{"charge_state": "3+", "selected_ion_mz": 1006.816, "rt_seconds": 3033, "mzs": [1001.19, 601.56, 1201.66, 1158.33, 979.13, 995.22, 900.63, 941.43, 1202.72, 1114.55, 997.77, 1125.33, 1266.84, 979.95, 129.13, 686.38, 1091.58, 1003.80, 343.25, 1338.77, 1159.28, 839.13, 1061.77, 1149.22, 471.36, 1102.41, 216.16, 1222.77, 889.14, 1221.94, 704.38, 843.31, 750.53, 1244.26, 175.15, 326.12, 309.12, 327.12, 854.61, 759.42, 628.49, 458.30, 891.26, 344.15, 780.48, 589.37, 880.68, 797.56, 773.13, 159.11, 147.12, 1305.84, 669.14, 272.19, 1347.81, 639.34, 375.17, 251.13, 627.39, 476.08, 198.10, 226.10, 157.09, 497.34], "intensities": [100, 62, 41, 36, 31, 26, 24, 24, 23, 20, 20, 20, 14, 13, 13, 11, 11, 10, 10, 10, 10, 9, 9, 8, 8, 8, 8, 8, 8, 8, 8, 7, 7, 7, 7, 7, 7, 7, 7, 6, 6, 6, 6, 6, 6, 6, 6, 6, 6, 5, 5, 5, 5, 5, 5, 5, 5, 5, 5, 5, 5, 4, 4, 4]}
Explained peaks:
129.13 y1-H2O
147.12 y1
198.10 b2-H2O
216.16 b2 or y2-H2O
326.12 b3-H2O
471.36 y9++
601.56 y11++
686.38 b7-H2O
704.38 b7
839.13 y15++
941.43 y9
1001.19 precursor-H2O+++
1149.22 y21-H2O++
1158.33 y21++
1201.66 y11
1202.72 y11 isotope
1244.26 y23++
Best hit: QSQSTGDPQGLQDRPSC(diox)FIPRVPGNSSK, very weak, 35%
Precursor neutral mass: 3017.426 Da

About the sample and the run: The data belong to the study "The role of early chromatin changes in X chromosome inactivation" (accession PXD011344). The sample originates from Mus musculus. Recorded for this sample: strain: TX1072 female embryonic stem cell line or derived clone; material: embryonic stem cell nuclear extract; extract: anti-FLAG immunoprecipitation, on-bead digest. The enzyme used for digestion was trypsin. Tandem mass spectra were obtained on Orbitrap Fusion by means of HCD fragmentation. Fragment tolerance: 0.5 m/z.